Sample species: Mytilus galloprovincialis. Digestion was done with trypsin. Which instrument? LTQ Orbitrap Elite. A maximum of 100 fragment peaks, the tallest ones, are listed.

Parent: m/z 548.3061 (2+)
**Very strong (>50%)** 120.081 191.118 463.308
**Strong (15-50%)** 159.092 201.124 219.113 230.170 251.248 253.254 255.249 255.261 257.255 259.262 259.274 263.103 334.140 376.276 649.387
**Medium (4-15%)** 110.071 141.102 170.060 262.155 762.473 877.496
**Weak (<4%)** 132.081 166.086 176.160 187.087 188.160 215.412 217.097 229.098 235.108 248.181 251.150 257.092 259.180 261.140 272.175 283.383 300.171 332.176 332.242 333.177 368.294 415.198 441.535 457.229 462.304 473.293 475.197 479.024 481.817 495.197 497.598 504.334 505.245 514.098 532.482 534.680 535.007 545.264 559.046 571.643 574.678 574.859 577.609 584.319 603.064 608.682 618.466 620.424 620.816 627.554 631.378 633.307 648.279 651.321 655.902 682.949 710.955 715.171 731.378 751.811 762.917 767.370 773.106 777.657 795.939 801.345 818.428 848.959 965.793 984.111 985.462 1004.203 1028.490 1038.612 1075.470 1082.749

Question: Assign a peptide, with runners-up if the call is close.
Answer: AFDLWSK(tmt)
Probability: 95%
Other possibilities: -

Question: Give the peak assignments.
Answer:
| m/z | ion |
|---|---|
| 376.276 | y1 |
| 463.308 | y2 |
| 649.387 | y3 |
| 762.473 | y4 |
| 877.496 | y5 |
| 219.113 | b2 |
| 334.140 | b3 |
| 633.307 | b5 |
| 631.378 | y3-H2O |
| 191.118 | a2 |
| 235.108 | int. FD-CO |
| 263.103 | int. FD |
| 272.175 | int. LW-CO |
| 300.171 | int. LW |
| 415.198 | int. DLW |
| 120.081 | F immonium |
| 159.092 | W immonium |
| 230.170 | tag ion |

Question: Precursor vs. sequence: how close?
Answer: Calc. m/z 548.3054, error +1.2 ppm.

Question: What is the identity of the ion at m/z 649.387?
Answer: It is y3 at m/z 649.387: the last 3 residues (WSK), charge 1+.